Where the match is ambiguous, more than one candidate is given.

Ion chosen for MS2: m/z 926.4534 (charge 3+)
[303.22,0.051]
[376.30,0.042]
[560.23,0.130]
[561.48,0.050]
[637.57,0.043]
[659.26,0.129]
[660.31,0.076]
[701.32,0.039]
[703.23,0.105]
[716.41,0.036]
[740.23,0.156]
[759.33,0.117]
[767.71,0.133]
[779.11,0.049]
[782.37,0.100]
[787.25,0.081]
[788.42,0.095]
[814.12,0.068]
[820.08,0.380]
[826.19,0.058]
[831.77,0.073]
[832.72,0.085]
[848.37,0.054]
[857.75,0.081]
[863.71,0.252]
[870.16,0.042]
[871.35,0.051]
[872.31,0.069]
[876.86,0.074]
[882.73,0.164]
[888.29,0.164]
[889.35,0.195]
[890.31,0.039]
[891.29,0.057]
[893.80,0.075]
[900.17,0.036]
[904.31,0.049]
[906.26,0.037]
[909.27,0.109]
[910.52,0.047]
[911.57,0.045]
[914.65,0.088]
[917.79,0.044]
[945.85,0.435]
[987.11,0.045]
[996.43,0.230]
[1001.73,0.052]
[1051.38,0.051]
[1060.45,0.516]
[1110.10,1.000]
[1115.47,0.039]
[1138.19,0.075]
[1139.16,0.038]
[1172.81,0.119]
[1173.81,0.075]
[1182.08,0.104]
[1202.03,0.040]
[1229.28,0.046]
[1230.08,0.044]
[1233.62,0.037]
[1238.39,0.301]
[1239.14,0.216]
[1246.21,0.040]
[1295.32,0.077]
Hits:
- [TMT6plex]-ITNDAREDEMEENLTQVGSILGN - 99%
PTMs: a TMT 6/10/11-plex tag on the N-terminus; Calculated mass: 2776.3388 Da; Error: -0.2 ppm; Explained intensity: 36%; Backbone bonds with an ion: 10 of 22; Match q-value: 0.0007; From protein: Synaptosomal-associated protein 23 (SNAP23, O00161); Residues: 143-165; Taxon: Homo sapiens; Measured neutral mass: 2776.338 Da
Matched peaks: 303.22: y3, 560.23: y6, 659.26: y7, 703.23: b10(2+), 767.71: b11(2+), 787.25: y8, 831.77: b12(2+), 871.35: y9-17, 888.29: y9, 889.35: b13(2+), 945.85: b14(2+), 996.43: b15(2+), 1060.45: b16(2+), 1115.47: y11, 1138.19: b18(2+), 1238.39: b20(2+)

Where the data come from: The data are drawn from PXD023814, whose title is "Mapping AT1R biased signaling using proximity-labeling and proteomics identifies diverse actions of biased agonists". The biological material was derived from Homo sapiens. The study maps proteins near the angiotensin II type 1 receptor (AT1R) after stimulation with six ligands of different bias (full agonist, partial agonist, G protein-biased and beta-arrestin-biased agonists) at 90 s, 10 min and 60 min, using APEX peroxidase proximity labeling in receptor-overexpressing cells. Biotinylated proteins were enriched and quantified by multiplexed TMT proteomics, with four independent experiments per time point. Conditions of this sample: material: cells (streptavidin-enriched proximity-labeled proteins); genotype: doxycycline-inducible AT1R-APEX overexpression; extract: biotin-streptavidin enrichment; method: TMT multiplexed labeling, Orbitrap. The protease here was trypsin. Fragmentation method: CID. MS2 resolution: low (0.5 m/z tolerance).